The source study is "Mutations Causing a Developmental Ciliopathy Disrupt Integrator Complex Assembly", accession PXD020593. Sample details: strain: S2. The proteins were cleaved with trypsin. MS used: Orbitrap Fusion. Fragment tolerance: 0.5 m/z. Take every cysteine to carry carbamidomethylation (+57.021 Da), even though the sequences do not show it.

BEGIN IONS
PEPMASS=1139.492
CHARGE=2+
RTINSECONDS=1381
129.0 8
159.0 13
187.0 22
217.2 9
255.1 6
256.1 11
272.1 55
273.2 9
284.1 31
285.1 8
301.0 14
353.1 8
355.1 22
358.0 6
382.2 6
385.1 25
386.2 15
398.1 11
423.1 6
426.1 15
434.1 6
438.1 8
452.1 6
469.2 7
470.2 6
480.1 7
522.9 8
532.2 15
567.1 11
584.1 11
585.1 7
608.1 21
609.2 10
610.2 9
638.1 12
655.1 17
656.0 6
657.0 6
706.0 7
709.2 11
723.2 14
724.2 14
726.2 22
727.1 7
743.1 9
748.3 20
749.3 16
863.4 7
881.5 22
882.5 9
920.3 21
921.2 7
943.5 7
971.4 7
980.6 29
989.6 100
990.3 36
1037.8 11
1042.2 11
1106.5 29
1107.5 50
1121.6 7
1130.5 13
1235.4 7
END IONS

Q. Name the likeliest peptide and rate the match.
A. DANPGEAATTDEGEGDSEFLPR
Posterior probability: 99%

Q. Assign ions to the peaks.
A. y2 272.1, y3 385.1, y4 532.2, y6 748.3, y7 863.4, y8 920.3, y10 1106.5, y11 1235.4, y19++ 989.6, b2 187.0, b3 301.0, b4 398.1, b6 584.1, b7 655.1, b8 726.2, y2-NH3 255.1, b3-NH3 284.1, b5-NH3 438.1, b6-NH3 567.1, b7-NH3 638.1, b8-NH3 709.2, a2 159.0, parent-H2O++ 1130.5, b7 13C 656.0, b8 13C 727.1, y8 13C 921.2

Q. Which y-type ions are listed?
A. y2, y3, y4, y6, y7, y8, y10, y11 and y19.

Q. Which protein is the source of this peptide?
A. Zinc-finger protein at 72D, isoform B (Zn72D, Q86BI3, Drosophila melanogaster), residues 667 to 688.